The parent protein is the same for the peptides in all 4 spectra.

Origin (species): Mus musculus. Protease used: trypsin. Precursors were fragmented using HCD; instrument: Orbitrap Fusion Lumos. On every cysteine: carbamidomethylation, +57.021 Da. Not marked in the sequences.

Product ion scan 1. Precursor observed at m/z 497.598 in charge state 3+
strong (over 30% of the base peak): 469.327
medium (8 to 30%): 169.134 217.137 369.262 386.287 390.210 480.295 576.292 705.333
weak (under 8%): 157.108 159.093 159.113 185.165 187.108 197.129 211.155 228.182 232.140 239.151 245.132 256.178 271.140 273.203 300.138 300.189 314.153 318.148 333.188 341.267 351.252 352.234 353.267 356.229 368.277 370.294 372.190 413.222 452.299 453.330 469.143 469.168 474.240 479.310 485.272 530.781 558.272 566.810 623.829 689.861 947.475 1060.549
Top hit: IMSVIK(gg)EWGTGR, very strong
Identified fragments: 157.108 is y1-18; 159.093 is W immonium; 217.137 is a2; 232.140 is y2; 245.132 is b2; 300.138 is int MSV-18; 314.153 is b3-18; 318.148 is int MSV; 333.188 is y3; 390.210 is y4; 413.222 is b4-18; 474.240 is y7^2; 485.272 is int IK(gg)E; 530.781 is y8^2; 576.292 is y5; 623.829 is y10^2; 705.333 is y6; 947.475 is y7; 1060.549 is y8

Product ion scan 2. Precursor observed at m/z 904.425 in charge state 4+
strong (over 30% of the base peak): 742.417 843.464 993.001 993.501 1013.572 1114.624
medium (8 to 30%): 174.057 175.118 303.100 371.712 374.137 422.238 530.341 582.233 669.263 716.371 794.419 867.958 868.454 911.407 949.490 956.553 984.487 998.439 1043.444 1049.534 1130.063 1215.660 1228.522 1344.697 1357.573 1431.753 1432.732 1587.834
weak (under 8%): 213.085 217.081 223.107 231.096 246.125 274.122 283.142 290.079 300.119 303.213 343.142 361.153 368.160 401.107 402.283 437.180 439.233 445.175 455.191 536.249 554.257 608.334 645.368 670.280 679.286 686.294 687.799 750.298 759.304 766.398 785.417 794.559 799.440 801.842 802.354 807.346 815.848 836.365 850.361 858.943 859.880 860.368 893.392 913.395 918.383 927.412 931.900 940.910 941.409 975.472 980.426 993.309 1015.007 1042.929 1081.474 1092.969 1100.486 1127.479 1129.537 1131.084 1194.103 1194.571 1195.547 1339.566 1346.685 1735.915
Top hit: (ac)-MEAAHSK(gg)STEECLSYFGVSETTGLTPDQVKR, very strong
Identified fragments: 174.057 is b1; 175.118 is y1; 213.085 is int PD; 217.081 is int SE; 231.096 is int TE; 246.125 is int CL-28; 274.122 is int CL; 290.079 is int EC; 303.100 is b2; 303.213 is y2; 343.142 is int CLS-18; 361.153 is int CLS; 368.160 is int YFG; 371.712 is y6^2; 374.137 is b3; 402.283 is y3; 422.238 is y7^2; 445.175 is b4; 455.191 is int SYFG; 530.341 is y4; 582.233 is b5; 608.334 is y11^2; 645.368 is y5; 669.263 is b6; 670.280 is b11-18^2; 679.286 is b11^2; 716.371 is y13^2; 742.417 is y6; 750.298 is b12-18^2; 759.304 is b12^2; 785.417 is y15-18^2; 794.419 is y15^2; 807.346 is b13-17^2; 815.848 is b13^2; 843.464 is y7; 850.361 is b14-18^2; 858.943 is y16-18^2; 867.958 is y16^2; 868.454 is y16^2 M+1; 893.392 is b7-18; 911.407 is b7; 931.900 is b15-18^2; 940.910 is b15^2; 941.409 is b15^2 M+1; 949.490 is y17^2; 956.553 is y8; 980.426 is b8-18; 984.487 is y18-17^2; 993.001 is y18^2; 993.501 is y18^2 M+1; 998.439 is b8; 1013.572 is y9; 1042.929 is b17^2; 1049.534 is y19^2; 1081.474 is b9-18; 1114.624 is y10; 1127.479 is b19-17^2; 1129.537 is y20^2; 1194.103 is y21^2; 1215.660 is y11; 1228.522 is b10; 1339.566 is b11-18; 1344.697 is y12; 1357.573 is b11; 1431.753 is y13; 1587.834 is y15

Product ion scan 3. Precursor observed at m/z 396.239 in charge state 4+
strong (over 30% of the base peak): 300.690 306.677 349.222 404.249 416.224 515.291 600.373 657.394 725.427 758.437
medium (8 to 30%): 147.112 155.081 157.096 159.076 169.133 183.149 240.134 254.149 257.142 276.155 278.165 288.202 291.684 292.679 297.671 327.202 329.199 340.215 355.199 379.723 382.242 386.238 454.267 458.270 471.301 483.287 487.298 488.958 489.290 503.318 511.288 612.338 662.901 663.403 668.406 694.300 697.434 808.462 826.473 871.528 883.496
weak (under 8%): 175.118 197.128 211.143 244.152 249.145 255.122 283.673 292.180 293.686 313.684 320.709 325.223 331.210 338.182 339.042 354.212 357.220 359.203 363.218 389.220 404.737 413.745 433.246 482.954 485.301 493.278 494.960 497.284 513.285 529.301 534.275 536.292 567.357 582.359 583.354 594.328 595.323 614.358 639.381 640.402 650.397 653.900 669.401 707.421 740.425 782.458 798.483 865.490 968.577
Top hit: VGTTRVPLTGPVKEK, very strong
Identified fragments: 147.112 is y1; 155.081 is int GP; 157.096 is b2; 159.076 is int GT; 169.133 is int VP-28; 183.149 is int PL-28; 197.128 is int VP; 211.143 is int PL; 240.134 is b3-18; 249.145 is b5-18^2; 254.149 is int GPV; 276.155 is y2; 291.684 is y5-18^2; 292.180 is y5-17^2; 300.690 is y5^2; 325.223 is int PVK; 329.199 is y6^2; 355.199 is int TGPV; 359.203 is int TTR; 379.723 is y7^2; 382.242 is int GPVK; 386.238 is y3-18; 404.249 is y3; 416.224 is int GTTR; 454.267 is b9-18^2; 458.270 is int TTRV; 485.301 is y4-18; 487.298 is a5; 494.960 is y14^3; 497.284 is b5-18; 503.318 is y4; 515.291 is b5; 582.359 is y5-18; 583.354 is y5-17; 600.373 is y5; 614.358 is b6; 639.381 is y6-18; 653.900 is b13^2; 657.394 is y6; 662.901 is y12^2; 663.403 is y12^2 M+1; 740.425 is y7-18; 758.437 is y7; 871.528 is y8; 968.577 is y9

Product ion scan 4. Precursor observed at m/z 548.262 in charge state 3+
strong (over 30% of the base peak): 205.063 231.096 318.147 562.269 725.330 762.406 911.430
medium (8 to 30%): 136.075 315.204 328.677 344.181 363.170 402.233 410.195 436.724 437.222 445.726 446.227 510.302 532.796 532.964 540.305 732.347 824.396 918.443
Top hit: DRK(gg)SMSVYCSPAK, very strong
Identified fragments: 136.075 is Y immonium; 315.204 is y3; 318.147 is int MSV; 363.170 is y6^2; 402.233 is y4; 410.195 is b6^2; 562.269 is y5; 725.330 is y6; 732.347 is b5; 824.396 is y7; 911.430 is y8; 918.443 is b7

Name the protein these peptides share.
Sarcoplasmic/endoplasmic reticulum calcium ATPase 1 (Atp2a1, Q8R429).

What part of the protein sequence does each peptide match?
MEAAHSKSTEECLSYFGVSETTGLTPDQVKR (1-31), DRKSMSVYCSPAK (490-502), VGTTRVPLTGPVKEK (530-544), IMSVIKEWGTGR (545-556).

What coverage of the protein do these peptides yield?
Covered residues: 71/994 (7%).